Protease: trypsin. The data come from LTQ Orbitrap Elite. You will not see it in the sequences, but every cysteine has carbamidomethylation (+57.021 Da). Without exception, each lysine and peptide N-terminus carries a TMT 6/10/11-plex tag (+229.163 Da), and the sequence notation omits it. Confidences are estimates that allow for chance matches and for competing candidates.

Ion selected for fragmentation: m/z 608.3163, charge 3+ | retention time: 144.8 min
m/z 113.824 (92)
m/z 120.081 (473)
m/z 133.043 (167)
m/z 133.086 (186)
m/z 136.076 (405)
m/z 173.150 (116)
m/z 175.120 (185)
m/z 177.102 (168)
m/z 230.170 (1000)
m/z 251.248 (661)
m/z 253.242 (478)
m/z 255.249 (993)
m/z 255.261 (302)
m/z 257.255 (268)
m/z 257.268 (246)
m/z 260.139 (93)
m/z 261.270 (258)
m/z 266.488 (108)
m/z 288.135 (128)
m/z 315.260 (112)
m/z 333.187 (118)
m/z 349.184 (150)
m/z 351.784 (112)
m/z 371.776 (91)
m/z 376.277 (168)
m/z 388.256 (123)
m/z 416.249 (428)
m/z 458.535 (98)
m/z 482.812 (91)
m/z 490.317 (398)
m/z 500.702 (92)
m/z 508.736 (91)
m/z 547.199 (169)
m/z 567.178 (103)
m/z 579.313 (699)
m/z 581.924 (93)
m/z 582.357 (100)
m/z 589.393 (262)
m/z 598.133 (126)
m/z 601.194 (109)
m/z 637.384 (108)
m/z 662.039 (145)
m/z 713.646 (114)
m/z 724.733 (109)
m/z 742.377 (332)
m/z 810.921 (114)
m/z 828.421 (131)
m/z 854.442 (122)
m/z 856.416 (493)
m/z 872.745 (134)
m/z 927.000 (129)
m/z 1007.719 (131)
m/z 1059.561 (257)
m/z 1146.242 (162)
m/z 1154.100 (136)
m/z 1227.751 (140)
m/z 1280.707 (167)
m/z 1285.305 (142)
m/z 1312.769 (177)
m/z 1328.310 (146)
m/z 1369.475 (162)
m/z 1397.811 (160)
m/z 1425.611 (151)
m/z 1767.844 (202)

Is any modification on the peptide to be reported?
No.

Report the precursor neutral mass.
That works out to 1821.927 Da: (m/z − 1.00728) × 3.

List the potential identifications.
WYYNLCGFNK
Estimated confidence: near certain, 99%

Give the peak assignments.
F immonium: 120.081
C(cam) immonium: 133.043
Y immonium: 136.076
whole tag: 230.170
y1: 376.277
a1: 388.256
b1: 416.249
y2: 490.317
b2: 579.313
y3: 637.384
b3: 742.377
a4: 828.421
y5: 854.442
b4: 856.416

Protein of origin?
Cytochrome b-c1 complex subunit 7 (A0A3Q2DEC6), residues 19 to 28.

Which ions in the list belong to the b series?
b1, b2, b3 and b4.

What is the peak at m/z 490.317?
The peak at m/z 490.317 is the ion y2, which here means the last 2 residues (NK), charge 1+.